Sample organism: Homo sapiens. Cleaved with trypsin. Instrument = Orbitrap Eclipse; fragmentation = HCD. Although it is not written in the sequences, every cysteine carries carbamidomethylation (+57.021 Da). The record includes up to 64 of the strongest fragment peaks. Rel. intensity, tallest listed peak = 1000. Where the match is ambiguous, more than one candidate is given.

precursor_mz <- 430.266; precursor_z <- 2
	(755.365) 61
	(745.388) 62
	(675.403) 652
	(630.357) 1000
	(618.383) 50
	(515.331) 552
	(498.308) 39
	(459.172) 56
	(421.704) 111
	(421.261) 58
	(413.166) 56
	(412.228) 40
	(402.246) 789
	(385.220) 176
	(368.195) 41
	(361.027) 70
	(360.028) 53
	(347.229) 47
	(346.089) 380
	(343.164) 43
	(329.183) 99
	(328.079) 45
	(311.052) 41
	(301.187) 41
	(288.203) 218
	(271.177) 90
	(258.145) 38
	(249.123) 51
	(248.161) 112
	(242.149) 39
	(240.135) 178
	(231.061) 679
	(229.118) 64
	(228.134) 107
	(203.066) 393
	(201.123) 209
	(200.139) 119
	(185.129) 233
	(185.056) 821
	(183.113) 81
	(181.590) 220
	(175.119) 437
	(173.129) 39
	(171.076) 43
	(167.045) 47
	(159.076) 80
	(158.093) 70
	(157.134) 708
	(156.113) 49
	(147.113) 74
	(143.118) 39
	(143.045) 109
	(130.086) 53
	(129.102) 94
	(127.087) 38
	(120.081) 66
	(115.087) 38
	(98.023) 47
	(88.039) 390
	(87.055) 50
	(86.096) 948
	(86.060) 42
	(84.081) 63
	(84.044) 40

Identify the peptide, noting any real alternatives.
* ALGSLAVTK (confidence 0.99)

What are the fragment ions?
m/z 84.081: Imm-K-NH3
m/z 86.096: Imm-L/I
m/z 129.102: y1-H2O
m/z 130.086: y1-NH3
m/z 147.113: y1
m/z 157.134: a2
m/z 185.129: b2
m/z 201.123: y4-NH3++
m/z 240.135: internal-LGS-H2O
m/z 242.149: b3
m/z 248.161: y2
m/z 258.145: internal-LGS
m/z 301.187: a4
m/z 329.183: b4
m/z 347.229: y3
m/z 421.261: prec-H2O++
m/z 618.383: y6
m/z 675.403: y7